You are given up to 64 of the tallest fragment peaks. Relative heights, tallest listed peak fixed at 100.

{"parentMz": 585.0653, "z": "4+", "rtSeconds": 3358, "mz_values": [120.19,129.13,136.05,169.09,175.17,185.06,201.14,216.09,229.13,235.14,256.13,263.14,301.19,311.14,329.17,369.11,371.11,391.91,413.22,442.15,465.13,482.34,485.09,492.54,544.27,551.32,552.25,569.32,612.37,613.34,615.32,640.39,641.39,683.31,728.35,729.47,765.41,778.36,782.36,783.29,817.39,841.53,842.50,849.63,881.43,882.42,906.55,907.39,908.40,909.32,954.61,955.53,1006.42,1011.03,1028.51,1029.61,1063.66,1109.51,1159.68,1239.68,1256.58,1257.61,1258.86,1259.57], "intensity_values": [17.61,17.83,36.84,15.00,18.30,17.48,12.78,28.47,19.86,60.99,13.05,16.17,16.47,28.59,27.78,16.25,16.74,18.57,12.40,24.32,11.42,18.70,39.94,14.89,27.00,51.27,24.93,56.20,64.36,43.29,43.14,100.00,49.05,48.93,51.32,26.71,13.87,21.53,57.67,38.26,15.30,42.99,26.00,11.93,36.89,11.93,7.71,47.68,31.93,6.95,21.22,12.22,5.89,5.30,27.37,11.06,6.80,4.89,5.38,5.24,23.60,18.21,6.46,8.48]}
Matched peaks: 413.22: y3 | 683.31: y6 | 782.36: y7 | 391.91: y7++ | 881.43: y8 | 1028.51: y9 | 1159.68: y10 | 1256.58: y11 | 849.63: y16++ | 256.13: b2 | 185.06: b3++ | 482.34: b4 | 569.32: b5 | 640.39: b6 | 778.36: b15++ | 765.41: y7-NH3 | 1239.68: y11-NH3 | 551.32: b5-H2O | 1063.66: b11-H2O | 612.37: a6 | 369.11: b7++ or b3 | 552.25: b5-H2O 13C | 641.39: b6 13C | 882.42: y8 13C | 1029.61: y9 13C | 1257.61: y11 13C
Interpretation: RVIISAPSADAPMFVVGVNHEK
Confidence in the match: 0.99
Mods: none | Chemical formula: C104H169N29O30S | Bonds covered: 12 of 21 | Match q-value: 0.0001 | Source protein: Glyceraldehyde-3-phosphate dehydrogenase (gapdh.L, Q8AY70) | Location: 116-137 | Taxon: Xenopus laevis | Measured neutral mass: 2336.232 Da | Stretches of unproven order: R1-V2, P7-A11, G17-N19, H20-K22

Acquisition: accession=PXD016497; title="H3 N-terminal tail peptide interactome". Sample from Xenopus laevis. Sample conditions: material: egg extract; extract: biotinylated H3.3 N-terminal tail peptide pull-down, streptavidin beads. The enzyme used for digestion was trypsin. The peptide ions were fragmented by HCD; the mass spectrometer was Orbitrap Fusion. Expect fragment mass errors of up to 0.5 m/z.